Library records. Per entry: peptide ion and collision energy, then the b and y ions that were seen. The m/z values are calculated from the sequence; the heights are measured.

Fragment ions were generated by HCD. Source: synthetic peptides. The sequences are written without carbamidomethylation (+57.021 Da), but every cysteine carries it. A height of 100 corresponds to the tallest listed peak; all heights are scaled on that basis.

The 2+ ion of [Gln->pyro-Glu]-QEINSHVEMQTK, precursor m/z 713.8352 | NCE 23
147.113 36 y(1)
248.160 78 y(2)
354.166 12 b(3)
376.219 25 y(3)
436.718 13 y(7)(2+)
480.234 27 y(8)(2+)
507.260 62 y(4)
537.256 71 y(9)(2+)
555.241 30 b(5)
593.798 68 y(10)(2+)
636.302 100 y(5)
640.782 10 b(11)(2+)
692.300 65 b(6)
735.371 89 y(6)
791.368 67 b(7)
872.429 54 y(7)
920.411 71 b(8)
959.461 48 y(8)
1051.451 30 b(9)
1073.504 14 y(9)
1179.510 50 b(10)
1280.558 26 b(11)

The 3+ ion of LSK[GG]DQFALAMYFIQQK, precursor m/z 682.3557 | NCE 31
147.113 21 y(1)
201.123 30 b(2)
275.171 20 y(2)
403.230 52 y(3)
413.727 8 y(6)(2+)
417.211 11 b(6)(2+)
452.730 20 b(7)(2+)
479.247 18 y(7)(2+)
509.272 21 b(8)(2+)
516.314 50 y(4)
544.790 22 b(9)(2+)
663.382 79 y(5)
686.347 21 b(5)
826.446 100 y(6)
833.415 29 b(6)
904.452 71 b(7)
957.486 78 y(7)
1017.536 19 b(8)
1028.523 74 y(8)
1088.573 26 b(9)
1141.607 15 y(9)
1219.614 17 b(10)

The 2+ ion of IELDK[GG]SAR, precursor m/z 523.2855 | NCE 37
175.119 11 y(1)
243.134 33 b(2)
246.156 5 y(2)
333.188 18 y(3)
400.711 9 b(6)(2+)
402.222 3 y(6)(2+)
575.326 42 y(4)
690.353 43 y(5)
800.415 2 b(6)
803.437 100 y(6)
932.480 56 y(7)

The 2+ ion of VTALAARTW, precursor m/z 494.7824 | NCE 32
201.123 31 b(2)
205.097 3 y(1)
272.160 9 b(3)
306.145 4 y(2)
359.206 5 y(6)(2+)
385.245 3 b(4)
462.246 6 y(3)
533.283 38 y(4)
604.320 100 y(5)
683.420 2 b(7)
717.404 53 y(6)
784.468 1 b(8)
788.441 97 y(7)
889.489 25 y(8)

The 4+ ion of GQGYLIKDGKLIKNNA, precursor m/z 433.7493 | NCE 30
186.087 98 b(2)
204.098 15 y(2)
318.141 22 y(3)
429.264 55 y(8)(2+)
442.942 29 y(12)(3+)
446.236 72 y(4)
486.777 45 y(9)(2+)
497.296 31 y(13)(3+)
516.303 91 y(14)(3+)
550.825 75 y(10)(2+)
559.320 100 y(5)
607.367 72 y(11)(2+)
663.909 65 y(12)(2+)
672.404 40 y(6)
857.520 29 y(8)
972.547 28 y(9)

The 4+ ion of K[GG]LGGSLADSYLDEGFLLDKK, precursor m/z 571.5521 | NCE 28
147.113 4 y(1)
275.208 13 y(2)
335.698 3 b(6)(2+)
356.229 7 b(2)
371.216 5 b(7)(2+)
390.235 5 y(3)
428.730 5 b(8)(2+)
470.272 9 b(4)
472.246 4 b(9)(2+)
475.271 6 y(8)(2+)
503.319 5 y(4)
532.785 8 y(9)(2+)
557.304 50 b(5)
589.327 30 y(10)(2+)
616.403 4 y(5)
670.388 66 b(6)
670.858 28 y(11)(2+)
714.374 56 y(12)(2+)
741.425 13 b(7)
771.888 100 y(13)(2+)
807.406 71 y(14)(2+)
820.493 13 y(7)
856.452 6 b(8)
949.535 9 y(8)
1064.562 18 y(9)
1177.646 12 y(10)

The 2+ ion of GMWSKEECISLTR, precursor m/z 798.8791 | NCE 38
175.119 24 y(1)
189.069 9 b(2)
276.167 9 y(2)
375.149 12 b(3)
389.251 7 y(3)
462.181 7 b(4)
476.283 27 y(4)
568.292 14 y(9)(2+)
589.367 13 y(5)
611.808 9 y(10)(2+)
704.848 5 y(11)(2+)
719.318 5 b(6)
749.397 40 y(6)
770.368 1 y(12)(2+)
848.361 1 b(7)
878.440 64 y(7)
1007.483 100 y(8)
1135.578 36 y(9)
1222.610 60 y(10)
1408.689 12 y(11)

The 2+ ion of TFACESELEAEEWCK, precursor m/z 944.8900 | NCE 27
147.113 7 y(1)
249.123 77 b(2)
307.143 31 y(2)
320.160 32 b(3)
480.191 8 b(4)
493.223 39 y(3)
609.234 6 b(5)
622.265 34 y(4)
751.308 26 y(5)
785.313 20 y(12)(2+)
820.832 6 y(13)(2+)
822.345 64 y(6)
825.308 5 b(7)
951.388 71 y(7)
1064.472 75 y(8)
1067.435 7 b(9)
1193.514 37 y(9)
1280.546 100 y(10)
1409.589 58 y(11)
1569.620 44 y(12)
1640.657 40 y(13)

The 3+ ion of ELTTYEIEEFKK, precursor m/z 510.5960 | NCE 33
147.113 24 y(1)
211.642 4 y(3)(2+)
243.134 25 b(2)
275.208 24 y(2)
340.684 4 y(5)(2+)
397.226 10 y(6)(2+)
422.276 34 y(3)
461.748 13 y(7)(2+)
543.279 100 y(8)(2+)
551.319 42 y(4)
593.803 59 y(9)(2+)
644.327 37 y(10)(2+)
680.361 85 y(5)
700.869 3 y(11)(2+)
793.445 92 y(6)
922.488 85 y(7)
1085.551 55 y(8)
1186.599 7 y(9)